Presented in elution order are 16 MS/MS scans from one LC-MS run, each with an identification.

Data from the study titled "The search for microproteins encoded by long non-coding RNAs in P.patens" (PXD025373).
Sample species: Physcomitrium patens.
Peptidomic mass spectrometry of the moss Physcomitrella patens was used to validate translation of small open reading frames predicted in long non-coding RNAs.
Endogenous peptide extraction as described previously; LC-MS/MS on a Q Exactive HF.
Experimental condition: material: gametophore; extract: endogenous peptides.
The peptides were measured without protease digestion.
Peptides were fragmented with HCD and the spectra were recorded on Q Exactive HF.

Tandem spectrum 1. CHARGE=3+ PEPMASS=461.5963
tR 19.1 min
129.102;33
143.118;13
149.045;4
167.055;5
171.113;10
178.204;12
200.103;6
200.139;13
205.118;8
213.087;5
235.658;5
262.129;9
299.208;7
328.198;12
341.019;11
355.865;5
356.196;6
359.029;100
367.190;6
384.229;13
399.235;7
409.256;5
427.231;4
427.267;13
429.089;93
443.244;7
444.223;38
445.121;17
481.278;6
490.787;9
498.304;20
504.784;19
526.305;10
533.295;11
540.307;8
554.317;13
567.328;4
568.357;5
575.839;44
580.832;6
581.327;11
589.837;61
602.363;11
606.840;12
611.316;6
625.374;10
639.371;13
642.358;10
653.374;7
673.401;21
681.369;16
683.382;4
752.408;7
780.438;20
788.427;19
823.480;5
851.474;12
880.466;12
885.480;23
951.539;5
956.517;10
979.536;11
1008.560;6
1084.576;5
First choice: VAKQAPDAARGLVS [99%]
Precursor mass error: -0.5 ppm
Precursor neutral mass: 1381.767 Da
Ions assigned: {"a2": 143.118, "b2": 171.113, "y2": 205.118, "b3": 299.208, "y7-H2O 2+": 328.198, "int AKQA": 399.235, "b4-H2O": 409.256, "b4": 427.267, "y9 2+": 443.244, "b5-NH3": 481.278, "b5": 498.304, "b10 2+": 504.784, "b11 2+": 533.295, "b12-H2O 2+": 580.832, "b12-NH3 2+": 581.327, "b12 2+": 589.837, "y6": 602.363, "y12 2+": 606.840, "b13 2+": 639.371, "y13 2+": 642.358, "y7": 673.401, "y8": 788.427, "y9": 885.480, "y10": 956.517, "b10": 1008.560, "y11": 1084.576}

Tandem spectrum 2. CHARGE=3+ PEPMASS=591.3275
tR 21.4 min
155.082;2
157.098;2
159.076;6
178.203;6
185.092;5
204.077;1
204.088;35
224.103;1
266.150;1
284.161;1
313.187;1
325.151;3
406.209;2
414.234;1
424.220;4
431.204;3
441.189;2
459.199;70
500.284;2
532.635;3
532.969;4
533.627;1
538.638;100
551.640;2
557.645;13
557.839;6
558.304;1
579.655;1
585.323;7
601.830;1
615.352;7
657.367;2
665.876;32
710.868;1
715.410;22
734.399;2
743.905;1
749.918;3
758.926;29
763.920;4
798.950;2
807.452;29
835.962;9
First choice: TGPSVTDAARGKVSQGIK [90%]
Precursor mass error: +1.0 ppm
Precursor neutral mass: 1770.961 Da
Ions assigned: {"b2": 159.076, "int PSV-H2O": 266.150, "int PSV": 284.161, "b4-H2O": 325.151, "b5-H2O": 424.220, "y16 3+": 538.638, "y17 3+": 557.645, "y11 2+": 557.839, "precursor-H2O 3+": 585.323, "y12 2+": 615.352, "y13-NH3 2+": 657.367, "y13 2+": 665.876, "y14 2+": 715.410, "y15-H2O 2+": 749.918, "y15 2+": 758.926, "y16 2+": 807.452, "y17 2+": 835.962}

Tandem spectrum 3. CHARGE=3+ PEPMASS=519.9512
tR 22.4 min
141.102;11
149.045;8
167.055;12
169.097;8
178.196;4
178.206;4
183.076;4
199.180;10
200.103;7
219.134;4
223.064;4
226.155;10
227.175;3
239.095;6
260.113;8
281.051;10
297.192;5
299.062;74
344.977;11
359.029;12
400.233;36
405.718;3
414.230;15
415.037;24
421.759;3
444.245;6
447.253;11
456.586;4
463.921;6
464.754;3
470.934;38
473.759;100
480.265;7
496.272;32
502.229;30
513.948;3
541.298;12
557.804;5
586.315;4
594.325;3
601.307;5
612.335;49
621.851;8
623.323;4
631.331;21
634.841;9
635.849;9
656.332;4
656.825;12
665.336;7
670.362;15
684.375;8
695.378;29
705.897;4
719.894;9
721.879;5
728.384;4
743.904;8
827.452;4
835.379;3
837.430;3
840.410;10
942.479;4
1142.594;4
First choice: APKSIDWREKGAVT [99%]
Precursor mass error: +0.4 ppm
Precursor neutral mass: 1556.832 Da
Ions assigned: {"a2": 141.102, "b2": 169.097, "y2": 219.134, "b3": 297.192, "int KSID": 444.245, "y12 3+": 463.921, "y8-H2O 2+": 464.754, "y8 2+": 473.759, "y13 3+": 496.272, "int SIDW": 502.229, "precursor-H2O 3+": 513.948, "int PKSID": 541.298, "y6-H2O": 586.315, "b6-H2O": 594.325, "b6": 612.335, "y11 2+": 631.331, "b11 2+": 634.841, "b12 2+": 670.362, "y12 2+": 695.378, "b13 2+": 719.894, "y13 2+": 743.904}

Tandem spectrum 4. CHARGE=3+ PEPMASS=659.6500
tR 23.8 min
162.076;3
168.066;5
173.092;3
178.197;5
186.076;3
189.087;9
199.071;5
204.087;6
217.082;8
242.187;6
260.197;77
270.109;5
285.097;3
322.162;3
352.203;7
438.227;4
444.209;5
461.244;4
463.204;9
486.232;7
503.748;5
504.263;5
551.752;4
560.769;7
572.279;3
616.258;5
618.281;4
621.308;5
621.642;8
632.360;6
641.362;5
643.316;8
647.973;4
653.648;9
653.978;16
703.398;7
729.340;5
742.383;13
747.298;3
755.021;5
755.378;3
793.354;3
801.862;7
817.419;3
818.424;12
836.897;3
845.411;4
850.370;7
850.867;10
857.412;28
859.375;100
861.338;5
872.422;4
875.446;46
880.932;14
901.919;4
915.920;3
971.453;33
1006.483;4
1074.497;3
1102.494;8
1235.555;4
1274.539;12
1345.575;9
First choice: DTAQRAVDNMGDAKEDIK [99%]
Precursor mass error: +0.6 ppm
Precursor neutral mass: 1975.928 Da
Ions assigned: {"int TA": 173.092, "a2": 189.087, "b2-H2O": 199.071, "b2": 217.082, "y2-H2O": 242.187, "y2": 260.197, "b3-H2O": 270.109, "b6 2+": 322.162, "y6 2+": 352.203, "y8 2+": 438.227, "int DAKE": 444.209, "b9 2+": 486.232, "y9 2+": 503.748, "y4": 504.263, "b10 2+": 551.752, "y10 2+": 560.769, "b5": 572.279, "y11 2+": 618.281, "y17 3+": 621.308, "y17 3+ isotope": 621.642, "y5": 632.360, "b6": 643.316, "precursor-H2O 3+": 653.648, "precursor-NH3 3+": 653.978, "y6": 703.398, "b7": 742.383, "b15-NH3 2+": 793.354, "b15 2+": 801.862, "y7": 818.424, "y15-NH3 2+": 836.897, "y15 2+": 845.411, "b16-H2O 2+": 850.370, "b16-NH3 2+": 850.867, "b8": 857.412, "b16 2+": 859.375, "y16-NH3 2+": 872.422, "y8": 875.446, "y16 2+": 880.932, "b17 2+": 915.920, "b9": 971.453, "y9": 1006.483, "a10": 1074.497, "b10": 1102.494, "y11": 1235.555, "b12": 1274.539, "b13": 1345.575}

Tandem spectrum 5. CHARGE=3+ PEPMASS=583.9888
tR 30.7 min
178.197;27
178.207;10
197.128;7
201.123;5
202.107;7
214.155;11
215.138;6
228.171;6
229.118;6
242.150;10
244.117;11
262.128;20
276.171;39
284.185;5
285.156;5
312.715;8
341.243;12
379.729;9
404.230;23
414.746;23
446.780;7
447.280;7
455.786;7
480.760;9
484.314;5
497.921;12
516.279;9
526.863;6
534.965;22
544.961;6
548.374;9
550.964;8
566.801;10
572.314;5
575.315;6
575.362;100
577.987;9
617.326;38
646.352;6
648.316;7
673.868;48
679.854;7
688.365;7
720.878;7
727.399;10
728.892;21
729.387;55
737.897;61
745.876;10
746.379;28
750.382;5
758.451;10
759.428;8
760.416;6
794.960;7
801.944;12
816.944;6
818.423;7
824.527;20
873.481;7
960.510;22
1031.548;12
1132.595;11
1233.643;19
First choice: FKQITTASDNLRKEV [99%]
Precursor mass error: +1.4 ppm
Precursor neutral mass: 1748.945 Da
Ions assigned: {"int IT-H2O": 197.128, "int QI-CO": 214.155, "int IT": 215.138, "y2-H2O": 229.118, "int QI": 242.150, "b2": 276.171, "y6 2+": 379.729, "b3": 404.230, "y8 2+": 480.760, "y9 2+": 516.279, "y14 3+": 534.965, "y10 2+": 566.801, "precursor-H2O 3+": 577.987, "y11 2+": 617.326, "y12 2+": 673.868, "b12-NH3 2+": 679.854, "b12 2+": 688.365, "y13-H2O 2+": 728.892, "y13-NH3 2+": 729.387, "y13 2+": 737.897, "y6": 758.451, "y14 2+": 801.944, "b14 2+": 816.944, "y7": 873.481, "y8": 960.510, "y9": 1031.548, "y10": 1132.595, "y11": 1233.643}

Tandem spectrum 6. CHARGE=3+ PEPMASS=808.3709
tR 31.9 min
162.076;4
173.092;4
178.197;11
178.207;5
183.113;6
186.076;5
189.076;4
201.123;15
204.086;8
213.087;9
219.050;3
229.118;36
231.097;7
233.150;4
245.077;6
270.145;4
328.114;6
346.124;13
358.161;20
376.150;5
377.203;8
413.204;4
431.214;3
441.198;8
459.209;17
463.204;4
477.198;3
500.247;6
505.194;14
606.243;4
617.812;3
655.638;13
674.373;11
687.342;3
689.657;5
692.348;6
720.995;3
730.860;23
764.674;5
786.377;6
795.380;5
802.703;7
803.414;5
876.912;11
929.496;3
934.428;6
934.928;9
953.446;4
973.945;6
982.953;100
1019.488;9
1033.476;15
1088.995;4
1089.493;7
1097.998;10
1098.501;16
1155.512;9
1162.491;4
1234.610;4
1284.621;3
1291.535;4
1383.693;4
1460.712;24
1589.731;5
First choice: LDETPDYEPESKTDEPSITEK [99%]
Precursor mass error: -0.1 ppm
Precursor neutral mass: 2422.091 Da
Ions assigned: {"a2": 201.123, "int PD": 213.087, "b2": 229.118, "int ET": 231.097, "int DE": 245.077, "int DET-H2O": 328.114, "int DET": 346.124, "b3": 358.161, "int PDY": 376.150, "y3": 377.203, "a4": 431.214, "b4-H2O": 441.198, "b4": 459.209, "int TPDY": 477.198, "int PDYE": 505.194, "y11 2+": 617.812, "y6": 674.373, "y13 2+": 730.860, "y14 2+": 795.380, "precursor-NH3 3+": 802.703, "y7": 803.414, "y15 2+": 876.912, "y16 2+": 934.428, "y16 2+ isotope": 934.928, "y17-H2O 2+": 973.945, "y17 2+": 982.953, "y9": 1019.488, "y18 2+": 1033.476, "y19-H2O 2+": 1088.995, "y19-NH3 2+": 1089.493, "y19 2+": 1097.998, "y19 2+ isotope": 1098.501, "y20 2+": 1155.512, "y11": 1234.610, "y13": 1460.712}

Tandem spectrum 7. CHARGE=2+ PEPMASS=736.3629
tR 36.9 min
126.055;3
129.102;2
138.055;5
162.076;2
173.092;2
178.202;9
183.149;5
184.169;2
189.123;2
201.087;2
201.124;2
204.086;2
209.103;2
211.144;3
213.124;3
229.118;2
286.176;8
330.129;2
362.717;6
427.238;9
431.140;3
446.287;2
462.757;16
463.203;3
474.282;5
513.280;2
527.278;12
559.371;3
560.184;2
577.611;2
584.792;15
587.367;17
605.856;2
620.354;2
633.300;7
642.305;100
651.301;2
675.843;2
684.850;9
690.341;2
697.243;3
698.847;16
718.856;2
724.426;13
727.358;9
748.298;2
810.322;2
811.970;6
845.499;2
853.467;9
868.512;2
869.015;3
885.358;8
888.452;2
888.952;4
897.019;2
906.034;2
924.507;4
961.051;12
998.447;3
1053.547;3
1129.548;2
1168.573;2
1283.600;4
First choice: RAFVIHEAEDDLG [99%]
Precursor mass error: +0.6 ppm
Precursor neutral mass: 1470.711 Da
Ions assigned: {"int EA-CO": 173.092, "y2": 189.123, "int EA": 201.087, "int DL-CO": 201.124, "int DL": 229.118, "int EAE": 330.129, "b6 2+": 362.717, "b7 2+": 427.238, "int AEDD": 431.140, "a4": 446.287, "b8 2+": 462.757, "b4": 474.282, "b9 2+": 527.278, "a5": 559.371, "b10 2+": 584.792, "b5": 587.367, "b11-H2O 2+": 633.300, "b11 2+": 642.305, "b12 2+": 698.847, "b6": 724.426, "precursor-H2O 2+": 727.358, "y7": 748.298, "b7": 853.467, "y8": 885.358, "b8": 924.507, "y9": 998.447, "b9": 1053.547, "b10": 1168.573, "b11": 1283.600}

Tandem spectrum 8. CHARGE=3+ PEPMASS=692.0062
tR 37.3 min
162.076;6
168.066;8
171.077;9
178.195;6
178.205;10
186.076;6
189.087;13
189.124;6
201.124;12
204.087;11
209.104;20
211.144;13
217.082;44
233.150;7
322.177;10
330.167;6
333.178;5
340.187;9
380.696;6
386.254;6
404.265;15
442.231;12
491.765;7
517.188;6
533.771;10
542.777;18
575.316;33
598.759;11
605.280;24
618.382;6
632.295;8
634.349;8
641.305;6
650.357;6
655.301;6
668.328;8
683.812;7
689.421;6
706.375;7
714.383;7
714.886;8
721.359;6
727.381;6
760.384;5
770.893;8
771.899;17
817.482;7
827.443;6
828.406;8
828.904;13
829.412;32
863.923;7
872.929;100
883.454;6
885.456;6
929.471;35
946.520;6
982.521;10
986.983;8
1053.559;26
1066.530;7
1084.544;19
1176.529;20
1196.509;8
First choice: TDISDDQQDIQRGKGLVDA [90%]
Precursor mass error: -0.3 ppm
Precursor neutral mass: 2072.997 Da
Ions assigned: {"a2": 189.087, "b2": 217.082, "b3": 330.167, "y12 2+": 650.357, "y13 2+": 714.383, "y13 2+ isotope": 714.886, "y14 2+": 771.899, "y15 2+": 829.412, "y16-H2O 2+": 863.923, "y16 2+": 872.929, "y17 2+": 929.471, "y18 2+": 986.983}

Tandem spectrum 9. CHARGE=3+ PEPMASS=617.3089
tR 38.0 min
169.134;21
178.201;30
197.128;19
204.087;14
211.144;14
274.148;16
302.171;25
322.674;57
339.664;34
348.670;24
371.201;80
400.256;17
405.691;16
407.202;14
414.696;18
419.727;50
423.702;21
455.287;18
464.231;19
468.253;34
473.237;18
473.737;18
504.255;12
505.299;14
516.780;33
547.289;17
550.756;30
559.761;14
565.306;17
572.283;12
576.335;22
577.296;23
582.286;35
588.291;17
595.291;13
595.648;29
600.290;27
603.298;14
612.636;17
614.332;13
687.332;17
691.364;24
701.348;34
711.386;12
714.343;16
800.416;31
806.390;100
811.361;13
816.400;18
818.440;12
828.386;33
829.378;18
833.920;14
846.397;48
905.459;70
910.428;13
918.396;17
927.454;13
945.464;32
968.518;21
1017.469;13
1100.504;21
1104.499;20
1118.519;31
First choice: EAKSNTTNVVDDAKSALS [90%]
Precursor mass error: -0.9 ppm
Precursor neutral mass: 1848.905 Da
Ions assigned: {"int KSAL": 400.256, "b8-H2O 2+": 414.696, "b8 2+": 423.702, "b9-H2O 2+": 464.231, "b9 2+": 473.237, "b9 2+ isotope": 473.737, "y5": 505.299, "y6": 576.335, "y7": 691.364, "b7-H2O": 714.343, "y8": 806.390, "b16 2+": 816.400, "b8-H2O": 828.386, "b8": 846.397, "y9": 905.459, "b9-H2O": 927.454, "b9": 945.464}

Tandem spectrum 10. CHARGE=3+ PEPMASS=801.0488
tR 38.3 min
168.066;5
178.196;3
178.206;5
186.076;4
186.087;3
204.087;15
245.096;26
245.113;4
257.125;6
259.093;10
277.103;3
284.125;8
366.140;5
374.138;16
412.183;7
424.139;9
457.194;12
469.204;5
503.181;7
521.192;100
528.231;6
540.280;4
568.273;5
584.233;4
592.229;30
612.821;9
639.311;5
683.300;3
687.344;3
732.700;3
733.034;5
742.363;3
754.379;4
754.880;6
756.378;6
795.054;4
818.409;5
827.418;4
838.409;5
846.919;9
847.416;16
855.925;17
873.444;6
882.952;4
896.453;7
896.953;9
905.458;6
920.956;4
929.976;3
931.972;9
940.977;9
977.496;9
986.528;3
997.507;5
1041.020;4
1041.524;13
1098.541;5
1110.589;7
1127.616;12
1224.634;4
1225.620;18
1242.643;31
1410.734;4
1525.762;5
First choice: QQISVRTSNIDPADQGVAPM(ox)EE [99%]
Precursor mass error: +0.8 ppm
Precursor neutral mass: 2400.125 Da
Ions assigned: {"int QG": 186.087, "int PM(ox)": 245.096, "b2": 257.125, "y2-H2O": 259.093, "y2": 277.103, "int DPA": 284.125, "int PM(ox)E": 374.138, "int PADQ": 412.183, "y3": 424.139, "y4-CH4SO": 457.194, "int PADQG": 469.204, "y4-H2O": 503.181, "y4": 521.192, "y5-CH4SO": 528.231, "int PADQGV": 568.273, "y5": 592.229, "b11-H2O 2+": 612.821, "b14-H2O 2+": 754.379, "b14-H2O 2+ isotope": 754.880, "b15-H2O 2+": 818.409, "b15 2+": 827.418, "b16-H2O 2+": 846.919, "b16-NH3 2+": 847.416, "b16 2+": 855.925, "b17-H2O 2+": 896.453, "b17-NH3 2+": 896.953, "b17 2+": 905.458, "b18-H2O 2+": 931.972, "b18 2+": 940.977, "b9-NH3": 997.507, "b10-NH3": 1110.589, "b10": 1127.616, "b11-H2O": 1224.634, "b11-NH3": 1225.620, "b11": 1242.643, "b13": 1410.734, "b14": 1525.762}

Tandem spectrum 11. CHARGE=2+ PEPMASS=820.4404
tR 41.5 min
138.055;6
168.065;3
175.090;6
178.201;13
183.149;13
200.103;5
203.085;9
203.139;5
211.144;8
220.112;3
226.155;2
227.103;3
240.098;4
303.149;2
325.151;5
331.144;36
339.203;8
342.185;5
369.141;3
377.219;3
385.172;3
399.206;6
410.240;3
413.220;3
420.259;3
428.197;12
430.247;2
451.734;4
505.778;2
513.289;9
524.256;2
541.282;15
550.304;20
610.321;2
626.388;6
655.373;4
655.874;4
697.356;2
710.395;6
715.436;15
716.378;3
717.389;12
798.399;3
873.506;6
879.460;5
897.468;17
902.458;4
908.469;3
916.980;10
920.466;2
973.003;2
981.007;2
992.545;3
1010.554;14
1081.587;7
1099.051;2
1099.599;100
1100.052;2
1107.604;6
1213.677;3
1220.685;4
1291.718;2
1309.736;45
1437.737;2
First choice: MAQPIPEGTPKSTVLA [90%]
Precursor mass error: +0.7 ppm
Precursor neutral mass: 1638.866 Da
Ions assigned: {"a2": 175.090, "int PI-CO": 183.149, "int AQ": 200.103, "b2": 203.085, "y2": 203.139, "int PI": 211.144, "int PK": 226.155, "int PE": 227.103, "a3": 303.149, "b3": 331.144, "int QPI": 339.203, "int PEGT": 385.172, "int AQPI": 410.240, "b4": 428.197, "a5": 513.289, "b5-NH3": 524.256, "b5": 541.282, "y11 2+": 550.304, "int PEGTPK": 610.321, "int PKSTVL": 626.388, "y13 2+": 655.373, "y13 2+ isotope": 655.874, "y14-H2O 2+": 710.395, "y7": 715.436, "y9": 873.506, "y11-H2O": 1081.587, "y11": 1099.599, "y13-H2O": 1291.718, "y13": 1309.736, "b14": 1437.737}

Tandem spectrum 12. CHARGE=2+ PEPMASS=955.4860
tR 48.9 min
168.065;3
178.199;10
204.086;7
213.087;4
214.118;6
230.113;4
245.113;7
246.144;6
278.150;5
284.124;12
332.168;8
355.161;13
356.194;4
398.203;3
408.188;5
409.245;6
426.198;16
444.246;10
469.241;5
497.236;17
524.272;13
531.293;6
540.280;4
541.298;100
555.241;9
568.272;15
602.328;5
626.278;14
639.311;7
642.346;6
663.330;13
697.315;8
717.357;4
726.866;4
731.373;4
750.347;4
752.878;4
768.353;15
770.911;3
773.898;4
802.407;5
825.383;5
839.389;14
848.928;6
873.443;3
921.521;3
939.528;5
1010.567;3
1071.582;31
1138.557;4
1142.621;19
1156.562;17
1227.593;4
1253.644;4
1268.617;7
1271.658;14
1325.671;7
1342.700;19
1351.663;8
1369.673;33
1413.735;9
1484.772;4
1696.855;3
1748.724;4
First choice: AAAPDAAAEAPKGFTPPTLN [99%]
Precursor mass error: -0.4 ppm
Precursor neutral mass: 1908.957 Da
Ions assigned: {"int PD": 213.087, "b3": 214.118, "y2": 246.144, "int APD": 284.124, "int AAPD": 355.161, "a5": 398.203, "b5-H2O": 408.188, "int PPTL": 409.245, "b5": 426.198, "y4": 444.246, "a6": 469.241, "b6": 497.236, "y5-NH3": 524.272, "int PKGFT": 531.293, "a7": 540.280, "y5": 541.298, "int PDAAAE": 555.241, "b7": 568.272, "b8": 639.311, "y6": 642.346, "b9-H2O": 750.347, "b9": 768.353, "b10": 839.389, "y17 2+": 848.928, "y10": 1071.582, "y11": 1142.621, "y12-H2O": 1253.644, "b14": 1268.617, "y12": 1271.658, "y13-NH3": 1325.671, "y13": 1342.700, "b15-H2O": 1351.663, "b15": 1369.673, "y14": 1413.735, "y15": 1484.772, "y17": 1696.855}

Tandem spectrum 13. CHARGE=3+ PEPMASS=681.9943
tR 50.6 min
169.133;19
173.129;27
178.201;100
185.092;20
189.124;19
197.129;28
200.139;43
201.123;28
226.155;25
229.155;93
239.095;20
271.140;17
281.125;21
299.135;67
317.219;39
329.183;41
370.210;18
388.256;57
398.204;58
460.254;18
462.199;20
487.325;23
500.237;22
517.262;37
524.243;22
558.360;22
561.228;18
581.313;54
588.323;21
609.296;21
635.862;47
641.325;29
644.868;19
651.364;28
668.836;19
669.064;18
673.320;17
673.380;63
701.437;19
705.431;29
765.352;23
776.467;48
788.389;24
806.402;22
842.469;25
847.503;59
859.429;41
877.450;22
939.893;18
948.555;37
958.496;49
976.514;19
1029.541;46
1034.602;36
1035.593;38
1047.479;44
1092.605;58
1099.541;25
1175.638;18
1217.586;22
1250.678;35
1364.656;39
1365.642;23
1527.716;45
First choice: VTVKM(ox)GADDGGLGFYPSNVT [90%]
Precursor mass error: -0.4 ppm
Precursor neutral mass: 2042.961 Da
Ions assigned: {"a2": 173.129, "b2": 201.123, "y5-NH3": 500.237, "y5": 517.262, "b11 2+": 524.243, "b13 2+": 609.296, "b11": 1047.479, "b13": 1217.586, "b14": 1364.656, "b15": 1527.716}
Likely interfering peptide: LGTGSTAAFAVAKIG (2+, m/z 682.38): y2 189.124, y3 317.219, b4 329.183, y4 388.256, y5 487.325, y6 558.360, y7 705.431, y8 776.467, b9 806.402, y9 847.503, y10 948.555, b11 976.514, y12 1092.605, b13 1175.638, y14 1250.678

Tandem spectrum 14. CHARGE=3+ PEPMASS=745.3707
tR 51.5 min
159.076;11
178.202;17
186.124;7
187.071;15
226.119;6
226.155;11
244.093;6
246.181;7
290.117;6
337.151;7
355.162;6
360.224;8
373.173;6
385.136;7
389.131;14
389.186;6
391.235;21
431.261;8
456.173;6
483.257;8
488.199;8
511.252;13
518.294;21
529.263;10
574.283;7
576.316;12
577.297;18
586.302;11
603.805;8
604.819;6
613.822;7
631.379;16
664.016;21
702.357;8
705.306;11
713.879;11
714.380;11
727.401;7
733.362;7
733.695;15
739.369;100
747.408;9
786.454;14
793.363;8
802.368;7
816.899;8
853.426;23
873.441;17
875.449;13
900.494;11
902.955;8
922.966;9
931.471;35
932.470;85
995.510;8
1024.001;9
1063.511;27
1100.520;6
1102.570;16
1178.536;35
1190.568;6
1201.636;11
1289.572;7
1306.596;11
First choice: EDKGVGKTLQDMGEDLSANVK [99%]
Precursor mass error: +0.3 ppm
Precursor neutral mass: 2233.090 Da
Ions assigned: {"int SA": 159.076, "int KG": 186.124, "int GE": 187.071, "int QD": 244.093, "y2": 246.181, "b3-H2O": 355.162, "y3": 360.224, "b3": 373.173, "y4": 431.261, "b5-H2O": 511.252, "y5": 518.294, "b5": 529.263, "b11-H2O 2+": 577.297, "b11 2+": 586.302, "y6": 631.379, "y19 3+": 664.016, "y20 3+": 702.357, "b7": 714.380, "precursor-H2O 3+": 739.369, "b15-H2O 2+": 793.363, "b15 2+": 802.368, "y16 2+": 853.426, "y8": 875.449, "y17 2+": 902.955, "y18-NH3 2+": 922.966, "y18 2+": 931.471, "y9": 932.470, "y19 2+": 995.510, "y10": 1063.511, "y11": 1178.536, "y12-NH3": 1289.572, "y12": 1306.596}

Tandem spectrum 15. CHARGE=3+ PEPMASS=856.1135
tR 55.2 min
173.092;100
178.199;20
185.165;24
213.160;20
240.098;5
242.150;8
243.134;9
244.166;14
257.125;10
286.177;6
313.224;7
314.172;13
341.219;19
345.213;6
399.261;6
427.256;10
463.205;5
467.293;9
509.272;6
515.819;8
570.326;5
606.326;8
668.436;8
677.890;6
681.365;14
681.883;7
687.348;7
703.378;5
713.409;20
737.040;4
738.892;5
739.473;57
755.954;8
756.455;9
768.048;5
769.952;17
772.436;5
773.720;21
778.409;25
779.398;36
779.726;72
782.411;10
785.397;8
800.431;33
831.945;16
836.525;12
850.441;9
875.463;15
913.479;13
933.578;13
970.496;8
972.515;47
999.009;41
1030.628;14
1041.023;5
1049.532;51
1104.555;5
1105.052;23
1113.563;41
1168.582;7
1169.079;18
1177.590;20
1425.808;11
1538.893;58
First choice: VLQQTGNYVSDAFNRAKETVTPK [99%]
Precursor mass error: -0.0 ppm
Precursor neutral mass: 2565.319 Da
Ions assigned: {"a2": 185.165, "b2": 213.160, "y2": 244.166, "a3": 313.224, "b3": 341.219, "y3": 345.213, "y4-NH3": 427.256, "b5": 570.326, "y13 2+": 738.892, "y14 2+": 782.411, "y21 3+": 785.397, "y15 2+": 831.945, "precursor-NH3 3+": 850.441, "y16 2+": 913.479, "y17 2+": 970.496, "y18 2+": 999.009, "y19-NH3 2+": 1041.023, "y19 2+": 1049.532, "y20-H2O 2+": 1104.555, "y20-NH3 2+": 1105.052, "y20 2+": 1113.563, "y21-H2O 2+": 1168.582, "y21-NH3 2+": 1169.079, "y21 2+": 1177.590}
Likely interfering peptide: LEAIKLAPPPPPSGGLPG (2+, m/z 855.99): y2 173.092, b2 243.134, y3 286.177, b3 314.172, b6 668.436, b7 739.473, y9 778.409, b8 836.525, y10 875.463, b9 933.578, y11 972.515, b10 1030.628, b15 1425.808, b16 1538.893

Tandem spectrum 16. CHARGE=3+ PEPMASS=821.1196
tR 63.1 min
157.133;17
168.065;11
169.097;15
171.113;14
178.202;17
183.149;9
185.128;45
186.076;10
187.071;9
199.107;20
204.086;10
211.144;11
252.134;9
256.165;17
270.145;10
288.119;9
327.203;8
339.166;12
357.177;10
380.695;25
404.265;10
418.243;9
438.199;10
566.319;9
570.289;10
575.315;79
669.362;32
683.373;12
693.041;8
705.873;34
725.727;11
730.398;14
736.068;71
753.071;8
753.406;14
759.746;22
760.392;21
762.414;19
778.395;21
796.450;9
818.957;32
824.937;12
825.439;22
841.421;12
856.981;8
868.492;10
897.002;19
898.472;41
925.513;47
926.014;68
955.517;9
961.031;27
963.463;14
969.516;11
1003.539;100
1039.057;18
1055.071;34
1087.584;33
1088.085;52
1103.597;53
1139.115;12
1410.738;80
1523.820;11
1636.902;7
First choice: ALAPTSAGGVLLPSSAVKYDRFLQ [99%]
Precursor mass error: -0.3 ppm
Precursor neutral mass: 2460.337 Da
Ions assigned: {"a2": 157.133, "b2": 185.128, "int APT-H2O": 252.134, "b3": 256.165, "int APT": 270.145, "int GGVL": 327.203, "int APTS": 357.177, "b8": 669.362, "y12 2+": 705.873, "y21 3+": 736.068, "y13-H2O 2+": 753.406, "y22 3+": 759.746, "y13 2+": 762.414, "y14 2+": 818.957, "b10": 825.439, "y6": 841.421, "y15 2+": 868.492, "y16 2+": 897.002, "y17 2+": 925.513, "y17 2+ isotope": 926.014, "y18 2+": 961.031, "y7": 969.516, "y20 2+": 1055.071, "y21 2+": 1103.597, "y22 2+": 1139.115, "y12": 1410.738, "y13": 1523.820, "y14": 1636.902}